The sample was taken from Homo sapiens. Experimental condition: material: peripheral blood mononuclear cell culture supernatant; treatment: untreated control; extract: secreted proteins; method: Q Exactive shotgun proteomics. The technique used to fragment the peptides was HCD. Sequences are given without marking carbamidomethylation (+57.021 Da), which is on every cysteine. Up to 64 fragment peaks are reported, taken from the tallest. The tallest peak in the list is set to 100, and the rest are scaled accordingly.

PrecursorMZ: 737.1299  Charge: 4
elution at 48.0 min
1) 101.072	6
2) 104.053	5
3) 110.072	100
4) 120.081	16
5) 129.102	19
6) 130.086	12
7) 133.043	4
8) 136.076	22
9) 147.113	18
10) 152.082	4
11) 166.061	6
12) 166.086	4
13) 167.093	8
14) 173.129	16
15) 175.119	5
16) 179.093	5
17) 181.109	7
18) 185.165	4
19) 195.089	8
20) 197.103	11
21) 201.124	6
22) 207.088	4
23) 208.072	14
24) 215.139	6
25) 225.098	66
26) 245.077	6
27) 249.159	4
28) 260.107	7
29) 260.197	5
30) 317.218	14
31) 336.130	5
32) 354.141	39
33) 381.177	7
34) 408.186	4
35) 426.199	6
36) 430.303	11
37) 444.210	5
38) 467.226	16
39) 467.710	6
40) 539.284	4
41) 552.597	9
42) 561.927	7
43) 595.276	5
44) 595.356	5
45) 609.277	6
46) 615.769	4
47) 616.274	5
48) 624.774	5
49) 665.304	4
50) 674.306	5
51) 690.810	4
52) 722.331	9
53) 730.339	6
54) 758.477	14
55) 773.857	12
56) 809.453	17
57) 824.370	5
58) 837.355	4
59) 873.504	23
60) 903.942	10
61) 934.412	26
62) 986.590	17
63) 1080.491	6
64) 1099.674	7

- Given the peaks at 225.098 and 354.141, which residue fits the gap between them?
  It works out to 129.043, which fits glutamate (E) (residue mass 129.043).

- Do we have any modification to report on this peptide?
  The answer is yes: deamidation on N19.

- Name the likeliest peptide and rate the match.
  * SHELPCGHTQTVQAHYILN(deam)GGTLLGLK | 99%

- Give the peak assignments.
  {"110.072": "imm H", "225.098": "b2", "354.141": "b3", "873.504": "y9", "136.076": "imm Y", "129.102": "y1-18", "147.113": "y1", "986.590": "y10", "173.129": "int TV-28", "467.226": "b4", "758.477": "y8", "317.218": "y3", "130.086": "y1-17", "773.857": "b14^2+", "197.103": "a2", "430.303": "y4", "195.089": "int GH", "167.093": "int GH-28", "1099.674": "y11", "561.927": "b15^3+", "101.072": "imm Q", "201.124": "int TV", "215.139": "int TL", "336.130": "b3-18", "260.197": "y2", "616.274": "b11-18^2+ M+1", "674.306": "b12^2+", "624.774": "b11^2+", "615.769": "b11-18^2+", "207.088": "b2-18", "665.304": "b12-18^2+", "133.043": "imm C(cam)"}

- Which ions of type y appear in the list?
  y1, y2, y3, y4, y8, y9, y10 and y11.

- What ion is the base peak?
  The peak at m/z 110.072 is imm H: the immonium ion of histidine.